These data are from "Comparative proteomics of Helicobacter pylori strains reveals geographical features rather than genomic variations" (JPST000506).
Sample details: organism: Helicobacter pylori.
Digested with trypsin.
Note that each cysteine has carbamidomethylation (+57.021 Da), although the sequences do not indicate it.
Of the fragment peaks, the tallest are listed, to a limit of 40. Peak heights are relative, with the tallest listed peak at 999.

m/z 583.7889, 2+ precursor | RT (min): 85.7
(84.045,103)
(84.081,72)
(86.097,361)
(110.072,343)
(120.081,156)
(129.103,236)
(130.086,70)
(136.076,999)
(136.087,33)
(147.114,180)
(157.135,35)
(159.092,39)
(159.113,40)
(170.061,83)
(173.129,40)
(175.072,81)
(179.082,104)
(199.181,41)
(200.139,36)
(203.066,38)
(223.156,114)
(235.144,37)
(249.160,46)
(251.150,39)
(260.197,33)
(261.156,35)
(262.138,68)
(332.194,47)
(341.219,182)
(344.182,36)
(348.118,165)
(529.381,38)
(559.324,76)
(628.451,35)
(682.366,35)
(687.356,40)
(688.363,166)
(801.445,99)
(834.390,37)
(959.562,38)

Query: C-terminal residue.
Lysine [K].

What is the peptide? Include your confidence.
DSYIENIANK
Probability correct: 99%

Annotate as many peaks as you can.
- 84.045: immonium E-H2O
- 84.081: immonium K-NH3
- 86.097: immonium L/I
- 129.103: y1-H2O
- 130.086: y1-NH3
- 136.076: immonium Y
- 147.114: y1
- 175.072: a2
- 203.066: b2
- 261.156: y2
- 332.194: y3
- 348.118: b3-H2O
- 559.324: y5
- 688.363: y6
- 801.445: y7